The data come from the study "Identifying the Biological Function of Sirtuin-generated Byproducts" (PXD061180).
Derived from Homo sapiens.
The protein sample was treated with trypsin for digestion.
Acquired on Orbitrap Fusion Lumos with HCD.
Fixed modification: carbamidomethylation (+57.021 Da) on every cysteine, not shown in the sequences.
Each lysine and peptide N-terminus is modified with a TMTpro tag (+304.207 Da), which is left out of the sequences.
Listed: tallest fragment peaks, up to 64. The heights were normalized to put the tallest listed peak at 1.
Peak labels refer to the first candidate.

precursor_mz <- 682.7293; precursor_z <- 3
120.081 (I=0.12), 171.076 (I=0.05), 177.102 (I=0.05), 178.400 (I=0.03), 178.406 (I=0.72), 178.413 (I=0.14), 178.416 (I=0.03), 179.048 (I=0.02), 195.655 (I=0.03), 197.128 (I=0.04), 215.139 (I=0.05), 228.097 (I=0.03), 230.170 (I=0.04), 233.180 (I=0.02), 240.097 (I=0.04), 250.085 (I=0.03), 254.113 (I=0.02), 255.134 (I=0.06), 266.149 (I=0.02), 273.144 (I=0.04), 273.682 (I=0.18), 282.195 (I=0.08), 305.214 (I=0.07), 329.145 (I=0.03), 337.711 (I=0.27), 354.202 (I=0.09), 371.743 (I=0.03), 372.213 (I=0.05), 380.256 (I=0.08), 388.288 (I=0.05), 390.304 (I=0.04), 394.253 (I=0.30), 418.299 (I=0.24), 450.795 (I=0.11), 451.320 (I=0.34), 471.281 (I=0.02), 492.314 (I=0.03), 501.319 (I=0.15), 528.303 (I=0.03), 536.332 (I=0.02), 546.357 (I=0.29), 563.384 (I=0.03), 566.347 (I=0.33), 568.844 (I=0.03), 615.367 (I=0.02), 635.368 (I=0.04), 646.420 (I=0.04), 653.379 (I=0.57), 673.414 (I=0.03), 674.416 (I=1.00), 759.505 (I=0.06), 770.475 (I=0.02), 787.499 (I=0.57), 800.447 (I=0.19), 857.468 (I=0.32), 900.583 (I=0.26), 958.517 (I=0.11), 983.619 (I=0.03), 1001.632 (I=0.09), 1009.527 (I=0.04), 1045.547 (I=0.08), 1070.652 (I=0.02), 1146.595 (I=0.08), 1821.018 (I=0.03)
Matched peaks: {"451.32": "y1 +K", "566.35": "y2 +D", "653.38": "y3 +S", "800.45": "y4 +F", "857.47": "y5 +G", "958.52": "y6 +T", "1045.55": "y7 +S", "1146.60": "y8 +T", "418.30": "b1 +I", "546.36": "b2 +Q", "674.42": "b3 +Q", "787.50": "b4 +I", "900.58": "b5 +L", "1001.63": "b6 +T", "635.37": "y3-H2O", "770.48": "b4-NH3", "983.62": "b6-H2O", "1070.65": "b7-H2O", "390.30": "a1", "646.42": "a3", "759.51": "a4", "197.13": "int(LT-H2O)", "215.14": "int(LT)", "120.08": "F immonium", "305.21": "whole tag"}
Plausible peptides:
- IQQILTSTGFSDK 99%
Modifications: only the fixed ones | Theoretical neutral mass: 2045.1654 Da | Error: +0.3 ppm | Share of listed intensity explained: 62% | Bonds covered: 12 of 12 | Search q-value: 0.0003 | Protein: Dimethyladenosine transferase (DIMT1, Q9UNQ2) | Position in protein: 276-288 | Species: Homo sapiens | Precursor neutral mass: 2045.166 Da | Residues whose order the peaks leave open: none